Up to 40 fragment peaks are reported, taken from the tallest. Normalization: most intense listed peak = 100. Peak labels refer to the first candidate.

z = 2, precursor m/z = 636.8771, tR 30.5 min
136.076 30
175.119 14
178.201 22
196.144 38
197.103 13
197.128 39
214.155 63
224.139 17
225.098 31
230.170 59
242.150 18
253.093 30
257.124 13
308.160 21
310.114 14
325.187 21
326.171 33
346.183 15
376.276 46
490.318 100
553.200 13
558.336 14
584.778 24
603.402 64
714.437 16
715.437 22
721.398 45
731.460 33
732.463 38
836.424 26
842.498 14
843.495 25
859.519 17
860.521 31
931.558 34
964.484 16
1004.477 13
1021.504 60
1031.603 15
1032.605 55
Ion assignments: {"214.155": "a2", "224.139": "b2-H2O", "230.170": "cleaved tag", "242.150": "b2", "325.187": "b3-H2O", "326.171": "b3-NH3", "376.276": "y1", "490.318": "y2", "603.402": "y3", "714.437": "y4-NH3", "731.460": "y4", "842.498": "y5-NH3", "859.519": "y5", "1031.603": "y7"}
Candidate: QITAQQINK(+229.16) - very high, 99%
PTMs: a TMT 6/10/11-plex tag on K9
Molecular formula: C52[13C]4H98N15[15N]O17
Precursor error: -0.3 ppm
Matched intensity: 43%
Backbone bonds with an ion: 6 of 8
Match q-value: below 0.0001
Source protein: Regulator of nonsense transcripts 1 (Upf1, Q9EPU0)

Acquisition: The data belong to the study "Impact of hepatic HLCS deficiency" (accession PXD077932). The analysed material came from Mus musculus. Sample conditions: run type: fraction series; material: liver; genotype: Hlcs floxed; time: 24 h fasted; tmt mix: eGFP-injected control and iCre-injected Hlcs liver knockout; fraction: 22. The digest was prepared with trypsin. How were the spectra acquired? On Orbitrap Fusion Lumos, using HCD.